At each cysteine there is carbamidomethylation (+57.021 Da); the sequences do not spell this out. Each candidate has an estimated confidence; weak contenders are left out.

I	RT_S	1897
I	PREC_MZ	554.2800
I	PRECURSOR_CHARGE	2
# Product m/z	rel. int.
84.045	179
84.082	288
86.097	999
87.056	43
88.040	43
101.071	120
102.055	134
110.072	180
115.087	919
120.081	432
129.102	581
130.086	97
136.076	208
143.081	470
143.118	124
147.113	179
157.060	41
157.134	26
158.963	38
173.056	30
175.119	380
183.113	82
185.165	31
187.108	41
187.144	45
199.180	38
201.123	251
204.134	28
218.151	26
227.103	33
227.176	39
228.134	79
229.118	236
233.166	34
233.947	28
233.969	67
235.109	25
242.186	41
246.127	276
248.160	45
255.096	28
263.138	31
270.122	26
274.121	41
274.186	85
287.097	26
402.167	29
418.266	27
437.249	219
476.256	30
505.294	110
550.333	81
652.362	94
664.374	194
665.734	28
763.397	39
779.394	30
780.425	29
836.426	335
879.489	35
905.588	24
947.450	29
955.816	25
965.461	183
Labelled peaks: 175.119 -> y1+ +R; 274.186 -> y2+ +V; 437.249 -> y3+ +Y; 550.333 -> y4+ +I; 664.374 -> y5+ +N; 779.394 -> y6+ +D; 836.426 -> y7+ +G; 965.461 -> y8+ +E; 143.081 -> b1+ +[Carbamyl]-V; 947.450 -> y8-H2O+; 115.087 -> a1+; 173.056 -> internal GD; 228.134 -> internal NI; 263.138 -> internal YV; 287.097 -> internal GDN; 84.045 -> imm. E-H2O; 86.097 -> imm. L/I; 87.056 -> imm. N; 88.040 -> imm. D; 102.055 -> imm. E; 136.076 -> imm. Y
Peptide call: [Carbamyl]-VEGDNIYVR
Match confidence: 90%
PTMs: carbamylation on the N-terminus
Molecular formula: C47H74N14O17
Explained intensity: 54%
Backbone bonds with an ion: 8 of 8
Measured neutral mass: 1106.545 Da
Residues whose order the peaks leave open: none

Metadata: Sample origin: Homo sapiens. The proteins had been digested by trypsin. Fragmentation used: HCD.